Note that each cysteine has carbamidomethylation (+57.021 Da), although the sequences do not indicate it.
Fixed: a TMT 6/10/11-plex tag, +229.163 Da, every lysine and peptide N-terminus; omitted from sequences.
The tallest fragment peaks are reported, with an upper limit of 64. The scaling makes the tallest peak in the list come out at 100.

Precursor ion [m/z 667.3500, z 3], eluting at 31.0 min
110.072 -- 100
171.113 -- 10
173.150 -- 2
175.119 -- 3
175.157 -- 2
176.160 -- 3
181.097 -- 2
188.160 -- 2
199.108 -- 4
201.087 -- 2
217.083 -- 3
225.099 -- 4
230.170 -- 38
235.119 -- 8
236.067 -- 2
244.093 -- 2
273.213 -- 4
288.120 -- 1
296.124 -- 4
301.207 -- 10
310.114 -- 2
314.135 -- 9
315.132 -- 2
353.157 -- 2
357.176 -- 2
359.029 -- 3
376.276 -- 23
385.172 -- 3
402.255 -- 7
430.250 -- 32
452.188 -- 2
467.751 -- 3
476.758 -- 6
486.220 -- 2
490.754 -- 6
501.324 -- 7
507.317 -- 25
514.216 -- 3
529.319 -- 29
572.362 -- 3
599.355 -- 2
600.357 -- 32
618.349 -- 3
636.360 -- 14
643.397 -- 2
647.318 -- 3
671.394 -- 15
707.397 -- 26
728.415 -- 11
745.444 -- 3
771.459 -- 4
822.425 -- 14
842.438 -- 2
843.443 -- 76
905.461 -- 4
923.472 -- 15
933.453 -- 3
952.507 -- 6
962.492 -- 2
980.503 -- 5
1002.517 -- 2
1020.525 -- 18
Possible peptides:
1) AEVAAGDHPTDAEMK 0.90
PTMs: only the fixed ones | Molecular formula: C79[13C]8H140N20[15N]2O29S | Theoretical neutral mass: 1999.0086 Da | Matched intensity: 92% | Bonds covered: 14 of 14 | Organism: Mus musculus | Measured neutral mass: 1999.028 Da
Fragment annotation: imm. H = 110.072, b7 = 843.443, tag ion = 230.170, b2 = 430.250, b4 = 600.357, b3 = 529.319, y4 = 707.397, y2 = 507.317, y1 = 376.276, y7 = 1020.525, b5 = 671.394, y6 = 923.472, y5 = 822.425, y3 = 636.360, b6 = 728.415, b1 = 301.207, internal VA = 171.113, internal PTD = 314.135, internal HP = 235.119, a3 = 501.324, a2 = 402.255, b8(2+) = 490.754, a8 = 952.507, b8 = 980.503, a1 = 273.213, internal PTD-H2O = 296.124, internal PT = 199.108, y6-H2O = 905.461, internal PTDA = 385.172, internal TD = 217.083, b11(2+) = 647.318, internal PTDAE = 514.216, a4 = 572.362, y3-H2O = 618.349, a5 = 643.397, b8-H2O = 962.492, internal AGD = 244.093, y7-H2O = 1002.517, internal PT-H2O = 181.097, internal AAGD = 315.132, internal AE = 201.087, internal GDH = 310.114, internal TDA = 288.120

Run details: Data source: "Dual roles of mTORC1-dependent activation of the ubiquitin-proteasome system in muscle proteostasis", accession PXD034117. The sample is from Mus musculus. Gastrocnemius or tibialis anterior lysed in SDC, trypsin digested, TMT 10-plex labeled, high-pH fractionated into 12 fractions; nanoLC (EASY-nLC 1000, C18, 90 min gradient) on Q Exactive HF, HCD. Conditions of this sample: material: skeletal muscle. The proteins were cleaved with trypsin. Tandem mass spectra were obtained on Q Exactive HF.